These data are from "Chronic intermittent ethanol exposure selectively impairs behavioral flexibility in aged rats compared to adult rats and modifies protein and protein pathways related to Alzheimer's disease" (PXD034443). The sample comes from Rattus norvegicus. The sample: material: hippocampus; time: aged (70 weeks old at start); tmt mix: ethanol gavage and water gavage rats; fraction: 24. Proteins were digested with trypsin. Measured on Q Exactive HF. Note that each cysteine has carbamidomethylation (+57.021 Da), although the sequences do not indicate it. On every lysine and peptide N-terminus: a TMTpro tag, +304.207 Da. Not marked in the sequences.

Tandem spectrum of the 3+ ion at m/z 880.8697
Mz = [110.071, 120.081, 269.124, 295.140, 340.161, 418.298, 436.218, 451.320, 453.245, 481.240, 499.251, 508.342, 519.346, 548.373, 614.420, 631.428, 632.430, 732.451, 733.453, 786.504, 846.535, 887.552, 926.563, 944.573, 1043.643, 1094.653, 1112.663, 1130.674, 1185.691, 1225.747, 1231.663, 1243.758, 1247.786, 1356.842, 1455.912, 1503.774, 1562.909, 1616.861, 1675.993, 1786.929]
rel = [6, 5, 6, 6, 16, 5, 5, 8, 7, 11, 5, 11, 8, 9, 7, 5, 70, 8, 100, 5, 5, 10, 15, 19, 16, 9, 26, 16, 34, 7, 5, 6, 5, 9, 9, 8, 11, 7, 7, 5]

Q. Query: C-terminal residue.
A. Lysine (K).

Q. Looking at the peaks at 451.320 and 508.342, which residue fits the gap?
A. Delta = 57.022; match: glycine (G) (residue mass 57.021).

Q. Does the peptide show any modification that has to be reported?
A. No modifications to list.

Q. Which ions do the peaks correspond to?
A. 451.320 [y1 +K] | 508.342 [y2 +G] | 733.453 [y4 +PQ] | 846.535 [y5 +I] | 1185.691 [y9] | 418.298 [b1 +L] | 519.346 [b2 +T] | 632.430 [b3 +I] | 786.504 [b5 +PG] | 887.552 [b6 +T] | 944.573 [b7 +G] | 1043.643 [b8 +V] | 1130.674 [b9 +S] | 1243.758 [b10 +L] | 1356.842 [b11 +L] | 1455.912 [b12 +V] | 614.420 [b3-H2O] | 926.563 [b7-H2O] | 1112.663 [b9-H2O] | 1225.747 [b10-H2O] | 269.124 [int PNG] | 340.161 [int PNGA] | 453.245 [int PNGAI] | 499.251 [int PGTGVS]

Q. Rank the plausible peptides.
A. LTIPGTGVSLLVPNGAIPQGK, secure, 99%

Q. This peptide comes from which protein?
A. Netrin receptor UNC5B (Unc5b, O08722), residues 556 to 576.

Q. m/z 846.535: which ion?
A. m/z 846.535 is assigned as y5, that is, the last 5 residues (IPQGK), charge 1+.

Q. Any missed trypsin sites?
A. No site was missed.

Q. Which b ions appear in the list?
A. b1, b2, b3, b5, b6, b7, b8, b9, b10, b11 and b12.